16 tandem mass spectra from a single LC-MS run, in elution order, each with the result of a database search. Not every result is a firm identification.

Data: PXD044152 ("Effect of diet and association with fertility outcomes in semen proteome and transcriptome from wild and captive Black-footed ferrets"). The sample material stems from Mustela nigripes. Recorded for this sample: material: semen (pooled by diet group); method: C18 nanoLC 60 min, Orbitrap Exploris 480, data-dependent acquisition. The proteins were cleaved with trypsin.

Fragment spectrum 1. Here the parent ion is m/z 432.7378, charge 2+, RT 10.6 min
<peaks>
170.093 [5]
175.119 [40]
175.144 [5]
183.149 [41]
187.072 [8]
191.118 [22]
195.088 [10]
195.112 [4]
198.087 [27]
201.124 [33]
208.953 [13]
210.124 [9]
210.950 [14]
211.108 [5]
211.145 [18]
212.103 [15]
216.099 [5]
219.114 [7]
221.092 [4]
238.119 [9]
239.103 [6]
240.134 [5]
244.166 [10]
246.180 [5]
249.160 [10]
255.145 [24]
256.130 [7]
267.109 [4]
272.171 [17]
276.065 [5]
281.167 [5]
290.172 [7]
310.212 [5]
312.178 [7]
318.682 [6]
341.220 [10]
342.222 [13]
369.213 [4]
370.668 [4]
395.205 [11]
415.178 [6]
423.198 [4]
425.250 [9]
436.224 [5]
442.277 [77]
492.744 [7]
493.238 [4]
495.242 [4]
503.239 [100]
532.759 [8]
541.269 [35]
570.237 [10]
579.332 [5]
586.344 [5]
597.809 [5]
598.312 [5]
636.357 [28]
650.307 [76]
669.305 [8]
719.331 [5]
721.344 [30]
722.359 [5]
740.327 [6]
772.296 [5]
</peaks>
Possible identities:
- DLGHPGLR [0.50]
- none of these [0.50]
Peaks accounted for:
m/z 175.119: y1+
m/z 201.124: a2+
m/z 211.108: b2-H2O+
m/z 212.103: b4++
m/z 290.172: y5++
m/z 318.682: y6++
m/z 395.205: a4+
m/z 423.198: b4+
m/z 425.250: y4-NH3+
m/z 442.277: y4+
m/z 579.332: y5+
m/z 636.357: y6+
Likely co-fragmented peptide: GSAFAC(cam)PR (2+, m/z 433.20): b3+ 216.099, y2+ 272.171, y4+ 503.239, y5+ 650.307, y6+ 721.344

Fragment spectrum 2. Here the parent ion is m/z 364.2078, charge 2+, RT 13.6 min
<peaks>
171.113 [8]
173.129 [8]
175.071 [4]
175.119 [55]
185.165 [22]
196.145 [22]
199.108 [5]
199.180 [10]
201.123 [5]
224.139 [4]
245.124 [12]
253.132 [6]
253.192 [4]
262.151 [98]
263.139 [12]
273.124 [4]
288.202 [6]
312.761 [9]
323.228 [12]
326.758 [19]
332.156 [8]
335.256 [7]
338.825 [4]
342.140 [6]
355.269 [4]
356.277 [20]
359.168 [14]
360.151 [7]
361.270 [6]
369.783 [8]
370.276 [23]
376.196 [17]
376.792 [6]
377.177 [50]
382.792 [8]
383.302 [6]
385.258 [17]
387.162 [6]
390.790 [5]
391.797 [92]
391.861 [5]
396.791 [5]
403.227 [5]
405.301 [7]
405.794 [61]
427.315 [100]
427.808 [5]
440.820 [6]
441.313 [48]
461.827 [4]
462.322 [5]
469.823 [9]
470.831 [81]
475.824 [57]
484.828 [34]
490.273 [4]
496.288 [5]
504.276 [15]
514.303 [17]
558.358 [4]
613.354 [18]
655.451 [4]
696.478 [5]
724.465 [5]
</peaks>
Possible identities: no peptide assigned

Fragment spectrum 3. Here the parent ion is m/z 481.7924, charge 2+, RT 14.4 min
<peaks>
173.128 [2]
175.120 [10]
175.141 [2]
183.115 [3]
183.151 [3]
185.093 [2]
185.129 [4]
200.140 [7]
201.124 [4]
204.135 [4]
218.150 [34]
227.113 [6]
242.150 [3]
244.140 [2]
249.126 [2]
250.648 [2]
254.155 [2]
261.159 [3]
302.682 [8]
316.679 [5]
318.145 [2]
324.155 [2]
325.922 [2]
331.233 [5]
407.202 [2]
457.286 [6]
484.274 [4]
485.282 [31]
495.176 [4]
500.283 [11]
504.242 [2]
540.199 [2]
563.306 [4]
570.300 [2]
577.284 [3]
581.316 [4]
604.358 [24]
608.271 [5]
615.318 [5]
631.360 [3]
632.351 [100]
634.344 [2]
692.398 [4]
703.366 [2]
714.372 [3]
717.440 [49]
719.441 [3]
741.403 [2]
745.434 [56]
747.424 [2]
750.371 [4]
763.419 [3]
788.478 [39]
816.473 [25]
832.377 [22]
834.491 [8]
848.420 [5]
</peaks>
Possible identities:
- SRGALFLAK [0.75]
- none of these [0.25]
Peaks accounted for:
m/z 185.129: int. AL
m/z 200.140: y2-H2O+
m/z 201.124: y2-NH3+
m/z 218.150: y2+
m/z 227.113: b2-NH3+
m/z 242.150: int. GAL
m/z 244.140: b2+
m/z 261.159: int. LF
m/z 316.679: b6++
m/z 331.233: y3+
m/z 457.286: a5+
m/z 485.282: b5+
m/z 604.358: a6+
m/z 615.318: b6-NH3+
m/z 632.351: b6+
m/z 717.440: a7+
m/z 719.441: y7+
m/z 745.434: b7+
m/z 788.478: a8+
m/z 816.473: b8+

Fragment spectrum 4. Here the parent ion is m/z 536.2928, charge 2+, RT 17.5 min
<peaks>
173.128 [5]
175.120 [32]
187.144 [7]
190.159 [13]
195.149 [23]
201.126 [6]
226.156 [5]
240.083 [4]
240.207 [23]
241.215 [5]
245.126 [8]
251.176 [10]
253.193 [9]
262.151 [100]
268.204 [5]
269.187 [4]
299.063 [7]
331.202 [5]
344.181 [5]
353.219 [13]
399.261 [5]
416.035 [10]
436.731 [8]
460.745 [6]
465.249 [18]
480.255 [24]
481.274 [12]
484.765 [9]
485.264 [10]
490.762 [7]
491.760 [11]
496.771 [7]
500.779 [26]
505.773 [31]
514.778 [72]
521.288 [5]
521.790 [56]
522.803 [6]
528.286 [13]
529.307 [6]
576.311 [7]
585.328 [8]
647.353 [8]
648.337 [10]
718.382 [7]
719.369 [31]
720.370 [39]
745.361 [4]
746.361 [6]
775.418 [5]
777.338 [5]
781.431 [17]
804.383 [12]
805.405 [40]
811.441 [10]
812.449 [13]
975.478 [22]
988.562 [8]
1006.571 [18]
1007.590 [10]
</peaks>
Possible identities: unknown

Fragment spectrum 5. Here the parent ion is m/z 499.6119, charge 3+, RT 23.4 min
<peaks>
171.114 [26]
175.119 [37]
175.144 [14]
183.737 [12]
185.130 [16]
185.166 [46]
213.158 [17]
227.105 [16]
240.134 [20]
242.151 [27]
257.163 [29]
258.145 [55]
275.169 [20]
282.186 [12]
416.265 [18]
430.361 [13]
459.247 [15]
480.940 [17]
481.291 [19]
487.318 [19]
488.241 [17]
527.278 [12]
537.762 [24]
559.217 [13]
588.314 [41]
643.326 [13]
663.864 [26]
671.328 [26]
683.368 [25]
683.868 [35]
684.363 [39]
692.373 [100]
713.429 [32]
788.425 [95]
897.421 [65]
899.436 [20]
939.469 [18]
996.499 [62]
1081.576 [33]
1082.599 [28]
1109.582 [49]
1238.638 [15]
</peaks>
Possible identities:
- LGSSRPWPEVLQK [0.90]
Molecular formula: C68H109N19O19
Peaks accounted for:
m/z 171.114: b2+
m/z 240.134: b3-H2O+
m/z 257.163: y2-H2O+
m/z 258.145: b3+
m/z 275.169: y2+
m/z 487.318: y4+
m/z 663.864: y11++
m/z 683.368: y12-H2O++
m/z 683.868: y12-NH3++
m/z 684.363: y12-NH3++ isotope
m/z 692.373: y12++
m/z 713.429: y6+
m/z 1081.576: a10+
m/z 1109.582: b10+

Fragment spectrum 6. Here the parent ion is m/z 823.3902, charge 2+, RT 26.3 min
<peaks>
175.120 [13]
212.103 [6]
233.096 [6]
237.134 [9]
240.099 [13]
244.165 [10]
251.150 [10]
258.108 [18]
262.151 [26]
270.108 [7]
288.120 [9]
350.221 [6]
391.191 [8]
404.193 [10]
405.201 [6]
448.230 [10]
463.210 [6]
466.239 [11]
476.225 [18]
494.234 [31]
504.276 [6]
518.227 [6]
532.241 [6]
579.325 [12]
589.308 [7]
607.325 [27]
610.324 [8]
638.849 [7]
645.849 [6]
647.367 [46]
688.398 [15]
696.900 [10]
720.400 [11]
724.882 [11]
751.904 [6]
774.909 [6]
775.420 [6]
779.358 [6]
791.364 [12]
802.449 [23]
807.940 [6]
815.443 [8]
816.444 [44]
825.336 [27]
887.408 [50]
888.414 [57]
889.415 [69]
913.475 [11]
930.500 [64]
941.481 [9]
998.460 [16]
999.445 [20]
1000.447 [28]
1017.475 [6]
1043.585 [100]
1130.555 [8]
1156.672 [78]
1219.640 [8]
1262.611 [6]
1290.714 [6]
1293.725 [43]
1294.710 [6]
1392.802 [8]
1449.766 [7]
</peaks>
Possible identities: unknown

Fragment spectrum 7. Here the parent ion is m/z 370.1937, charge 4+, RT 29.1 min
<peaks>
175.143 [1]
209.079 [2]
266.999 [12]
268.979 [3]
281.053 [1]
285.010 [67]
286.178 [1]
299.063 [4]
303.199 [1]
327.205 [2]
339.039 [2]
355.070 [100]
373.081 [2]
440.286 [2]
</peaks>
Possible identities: none found

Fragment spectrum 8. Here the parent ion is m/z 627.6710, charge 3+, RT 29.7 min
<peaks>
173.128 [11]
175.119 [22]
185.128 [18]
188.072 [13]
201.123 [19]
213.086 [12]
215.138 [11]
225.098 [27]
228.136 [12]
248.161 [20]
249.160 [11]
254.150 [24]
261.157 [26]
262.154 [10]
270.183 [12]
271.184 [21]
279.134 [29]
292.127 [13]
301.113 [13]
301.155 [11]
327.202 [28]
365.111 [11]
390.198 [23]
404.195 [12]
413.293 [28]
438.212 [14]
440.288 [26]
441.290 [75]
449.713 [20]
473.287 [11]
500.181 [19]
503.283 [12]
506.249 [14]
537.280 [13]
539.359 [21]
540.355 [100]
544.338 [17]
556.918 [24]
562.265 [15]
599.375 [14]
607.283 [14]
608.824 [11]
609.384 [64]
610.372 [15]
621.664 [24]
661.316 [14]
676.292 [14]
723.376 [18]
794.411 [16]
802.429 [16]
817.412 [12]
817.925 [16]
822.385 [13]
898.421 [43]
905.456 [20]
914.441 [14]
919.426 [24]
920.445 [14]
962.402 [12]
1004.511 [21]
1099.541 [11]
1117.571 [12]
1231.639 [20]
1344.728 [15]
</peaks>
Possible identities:
- HSNVVINLVGREWETK [0.85]
- none of these [0.15]
Molecular formula: C83H133N25O25
Peaks accounted for:
m/z 225.098: b2+
m/z 248.161: y2+
m/z 438.212: b4+
m/z 537.280: b5+
m/z 621.664: prec-H2O+++
m/z 817.412: b14++
m/z 905.456: y7+
m/z 1004.511: y8+
m/z 1231.639: y10+
m/z 1344.728: y11+

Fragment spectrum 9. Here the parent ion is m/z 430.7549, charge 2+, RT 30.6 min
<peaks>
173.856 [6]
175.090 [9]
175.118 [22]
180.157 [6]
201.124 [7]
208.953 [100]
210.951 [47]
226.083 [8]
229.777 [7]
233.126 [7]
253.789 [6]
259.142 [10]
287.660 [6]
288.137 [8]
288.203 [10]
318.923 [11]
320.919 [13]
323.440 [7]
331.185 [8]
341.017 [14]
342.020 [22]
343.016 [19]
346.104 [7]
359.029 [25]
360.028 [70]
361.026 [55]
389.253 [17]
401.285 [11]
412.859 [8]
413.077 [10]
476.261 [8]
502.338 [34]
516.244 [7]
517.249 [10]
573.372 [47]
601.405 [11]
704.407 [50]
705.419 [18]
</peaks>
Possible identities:
- GVMALLTR [0.90]
Molecular formula: C37H69N11O10S
Peaks accounted for:
m/z 175.118: y1+
m/z 259.142: y2-NH3+
m/z 288.137: b3+
m/z 389.253: y3+
m/z 502.338: y4+
m/z 573.372: y5+
m/z 704.407: y6+

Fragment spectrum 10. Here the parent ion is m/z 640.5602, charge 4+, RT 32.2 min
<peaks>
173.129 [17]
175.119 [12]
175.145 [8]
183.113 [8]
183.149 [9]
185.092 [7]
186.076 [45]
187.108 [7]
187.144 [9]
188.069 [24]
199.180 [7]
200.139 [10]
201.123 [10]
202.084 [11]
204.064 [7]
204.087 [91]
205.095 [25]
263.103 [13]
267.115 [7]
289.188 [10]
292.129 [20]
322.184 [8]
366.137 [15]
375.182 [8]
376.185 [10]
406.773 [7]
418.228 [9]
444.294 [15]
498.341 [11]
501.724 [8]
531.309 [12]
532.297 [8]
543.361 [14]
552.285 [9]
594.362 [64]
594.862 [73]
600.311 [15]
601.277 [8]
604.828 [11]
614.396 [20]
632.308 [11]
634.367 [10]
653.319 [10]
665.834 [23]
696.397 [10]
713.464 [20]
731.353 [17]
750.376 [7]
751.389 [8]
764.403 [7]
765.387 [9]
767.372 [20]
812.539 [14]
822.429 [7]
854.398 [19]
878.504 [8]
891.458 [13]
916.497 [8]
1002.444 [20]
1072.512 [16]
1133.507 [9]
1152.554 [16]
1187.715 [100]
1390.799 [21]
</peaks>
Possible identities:
- SLKPATRPC(cam)GFDMPFSNTTEFR [0.90]
Molecular formula: C112H171N31O34S2
From protein: Stabilizer of axonemal microtubules 1 (SAXO1, A0A8U0S3C7)
Protein positions: 257-278
Peaks accounted for:
m/z 173.129: a2+
m/z 175.119: y1+
m/z 183.113: b2-H2O+
m/z 201.123: b2+
m/z 322.184: y2+
m/z 375.182: y6-H2O++
m/z 552.285: y4+
m/z 653.319: y5+
m/z 665.834: b12++
m/z 731.353: b13++
m/z 767.372: y6+
m/z 854.398: y7+

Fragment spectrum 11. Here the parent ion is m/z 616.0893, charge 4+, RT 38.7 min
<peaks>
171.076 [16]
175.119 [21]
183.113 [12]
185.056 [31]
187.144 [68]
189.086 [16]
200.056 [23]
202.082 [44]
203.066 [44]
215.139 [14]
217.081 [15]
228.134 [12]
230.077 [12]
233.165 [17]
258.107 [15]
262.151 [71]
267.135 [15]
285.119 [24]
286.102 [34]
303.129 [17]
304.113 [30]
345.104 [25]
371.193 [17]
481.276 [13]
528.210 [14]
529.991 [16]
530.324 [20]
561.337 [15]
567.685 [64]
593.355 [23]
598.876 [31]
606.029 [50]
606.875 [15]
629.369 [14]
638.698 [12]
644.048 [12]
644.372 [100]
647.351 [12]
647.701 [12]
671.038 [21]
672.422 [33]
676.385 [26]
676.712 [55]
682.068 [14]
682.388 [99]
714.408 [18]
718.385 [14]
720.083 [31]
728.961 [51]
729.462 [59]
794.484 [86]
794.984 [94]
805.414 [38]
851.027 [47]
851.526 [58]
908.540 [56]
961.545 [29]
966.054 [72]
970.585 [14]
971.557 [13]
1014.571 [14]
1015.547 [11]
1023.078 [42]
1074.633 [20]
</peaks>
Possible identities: no reliable match

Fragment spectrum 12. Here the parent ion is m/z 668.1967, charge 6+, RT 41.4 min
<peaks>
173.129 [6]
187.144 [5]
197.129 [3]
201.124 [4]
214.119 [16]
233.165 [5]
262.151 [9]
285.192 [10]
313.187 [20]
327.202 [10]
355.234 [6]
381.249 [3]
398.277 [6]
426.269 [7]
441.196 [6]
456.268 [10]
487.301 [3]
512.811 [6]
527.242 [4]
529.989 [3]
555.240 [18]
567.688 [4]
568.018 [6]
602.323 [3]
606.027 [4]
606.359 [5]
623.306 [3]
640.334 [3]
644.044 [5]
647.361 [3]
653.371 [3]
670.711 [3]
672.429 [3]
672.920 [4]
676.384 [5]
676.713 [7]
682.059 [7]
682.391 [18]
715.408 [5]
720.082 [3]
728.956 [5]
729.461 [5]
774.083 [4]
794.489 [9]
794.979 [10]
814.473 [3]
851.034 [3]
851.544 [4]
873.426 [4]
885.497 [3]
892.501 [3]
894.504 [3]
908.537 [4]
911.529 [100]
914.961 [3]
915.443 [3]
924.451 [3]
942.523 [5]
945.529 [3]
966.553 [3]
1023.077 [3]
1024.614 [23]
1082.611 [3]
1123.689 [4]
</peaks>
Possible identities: unknown

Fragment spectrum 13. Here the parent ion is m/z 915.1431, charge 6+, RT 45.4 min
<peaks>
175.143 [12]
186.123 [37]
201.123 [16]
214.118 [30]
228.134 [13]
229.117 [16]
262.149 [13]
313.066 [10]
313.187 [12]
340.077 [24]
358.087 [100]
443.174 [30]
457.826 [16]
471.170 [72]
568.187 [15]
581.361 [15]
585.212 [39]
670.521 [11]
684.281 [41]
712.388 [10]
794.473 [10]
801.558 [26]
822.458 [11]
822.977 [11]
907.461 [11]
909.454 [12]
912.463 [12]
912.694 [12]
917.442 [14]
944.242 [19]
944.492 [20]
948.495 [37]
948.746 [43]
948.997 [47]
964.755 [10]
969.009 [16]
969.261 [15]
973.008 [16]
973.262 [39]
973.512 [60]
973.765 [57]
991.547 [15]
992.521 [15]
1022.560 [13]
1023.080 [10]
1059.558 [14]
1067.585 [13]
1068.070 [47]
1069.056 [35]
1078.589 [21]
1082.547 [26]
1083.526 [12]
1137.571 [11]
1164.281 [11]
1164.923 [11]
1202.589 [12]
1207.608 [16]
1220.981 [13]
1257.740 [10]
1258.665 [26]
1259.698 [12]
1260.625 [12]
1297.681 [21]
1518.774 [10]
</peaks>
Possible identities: unknown

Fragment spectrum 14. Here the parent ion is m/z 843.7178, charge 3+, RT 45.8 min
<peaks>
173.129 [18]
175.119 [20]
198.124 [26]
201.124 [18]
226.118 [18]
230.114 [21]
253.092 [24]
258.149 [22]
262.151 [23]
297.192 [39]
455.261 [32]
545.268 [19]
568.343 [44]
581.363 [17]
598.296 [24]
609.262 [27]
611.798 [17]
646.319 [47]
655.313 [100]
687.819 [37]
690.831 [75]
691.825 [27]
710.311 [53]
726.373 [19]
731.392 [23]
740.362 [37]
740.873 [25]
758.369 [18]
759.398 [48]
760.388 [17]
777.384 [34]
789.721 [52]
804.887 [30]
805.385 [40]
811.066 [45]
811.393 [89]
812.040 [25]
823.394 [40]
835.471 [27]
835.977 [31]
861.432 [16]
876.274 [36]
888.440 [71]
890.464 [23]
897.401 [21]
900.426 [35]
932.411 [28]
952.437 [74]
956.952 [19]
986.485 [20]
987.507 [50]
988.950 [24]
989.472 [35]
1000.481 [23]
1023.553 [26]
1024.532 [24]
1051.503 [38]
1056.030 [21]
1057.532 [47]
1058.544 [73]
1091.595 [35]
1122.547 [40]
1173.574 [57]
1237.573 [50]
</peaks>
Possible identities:
- SAVS(ph)KIASEMAHDAVELTSAEM(ox)R [0.60]
- S(ph)AVSKIASEMAHDAVELTSAEM(ox)R [0.40]
Localization is not certain.
From protein: A-kinase anchor protein 4 (AKAP4, A0A8U0MUB6)
Protein positions: 256-278
Peaks accounted for (top candidate):
m/z 175.119: y1+
m/z 253.092: int. HD
m/z 258.149: b3+
m/z 455.261: b5-H3PO4+
m/z 545.268: y5-CH4SO+
m/z 568.343: b6-H3PO4+
m/z 609.262: y5+
m/z 655.313: b13-H3PO4++
m/z 687.819: y12++
m/z 690.831: b14-H3PO4++
m/z 710.311: y6+
m/z 740.362: b15-H3PO4++
m/z 759.398: y7-CH4SO+
m/z 804.887: b16-H3PO4++
m/z 805.385: y7-H2O+
m/z 811.066: prec-H3PO4+++
m/z 811.393: prec-H3PO4+++ isotope
m/z 823.394: y7+
m/z 861.432: b17-H3PO4++
m/z 888.440: y8-CH4SO+
m/z 932.411: y17++
m/z 952.437: y8+
m/z 956.952: y18-CH4SO++
m/z 986.485: b10-H3PO4+
m/z 987.507: y9-CH4SO+
m/z 988.950: y18++
m/z 1051.503: y9+
m/z 1057.532: b11-H3PO4+
m/z 1058.544: y10-CH4SO+
m/z 1122.547: y10+
m/z 1173.574: y11-CH4SO+
m/z 1237.573: y11+

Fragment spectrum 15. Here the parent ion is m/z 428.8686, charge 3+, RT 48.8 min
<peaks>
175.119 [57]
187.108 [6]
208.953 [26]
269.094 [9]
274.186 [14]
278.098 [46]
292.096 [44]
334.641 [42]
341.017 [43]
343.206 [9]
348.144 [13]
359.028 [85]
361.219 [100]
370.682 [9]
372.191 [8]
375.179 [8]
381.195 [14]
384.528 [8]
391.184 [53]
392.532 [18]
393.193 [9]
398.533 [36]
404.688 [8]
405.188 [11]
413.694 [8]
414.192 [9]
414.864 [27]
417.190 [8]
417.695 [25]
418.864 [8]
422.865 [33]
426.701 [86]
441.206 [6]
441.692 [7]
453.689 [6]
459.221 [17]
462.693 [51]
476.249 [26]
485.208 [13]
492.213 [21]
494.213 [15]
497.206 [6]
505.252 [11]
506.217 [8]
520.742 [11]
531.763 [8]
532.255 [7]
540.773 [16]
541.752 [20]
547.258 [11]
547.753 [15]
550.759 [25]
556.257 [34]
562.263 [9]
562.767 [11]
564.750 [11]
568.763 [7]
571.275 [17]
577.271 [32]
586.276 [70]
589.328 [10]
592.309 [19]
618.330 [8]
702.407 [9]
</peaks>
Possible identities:
- AALS(ph)C(cam)LLDSVR [0.70]
- none of these [0.30]
Peaks accounted for:
m/z 175.119: y1+
m/z 274.186: y2+
m/z 343.206: y3-H2O+
m/z 361.219: y3+
m/z 422.865: prec-H2O+++
m/z 459.221: y4-NH3+
m/z 476.249: y4+
m/z 506.217: y8-H2O++
m/z 562.767: y9-H2O++
m/z 589.328: y5+
m/z 702.407: y6+

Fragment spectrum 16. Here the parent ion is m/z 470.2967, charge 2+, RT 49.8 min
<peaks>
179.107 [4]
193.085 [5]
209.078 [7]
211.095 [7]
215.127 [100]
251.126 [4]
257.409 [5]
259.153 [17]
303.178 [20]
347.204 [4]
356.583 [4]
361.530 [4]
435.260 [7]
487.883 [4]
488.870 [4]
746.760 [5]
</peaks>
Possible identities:
- GPVVRKQR [0.55]
- none of these [0.45]
Peaks accounted for:
m/z 303.178: y2+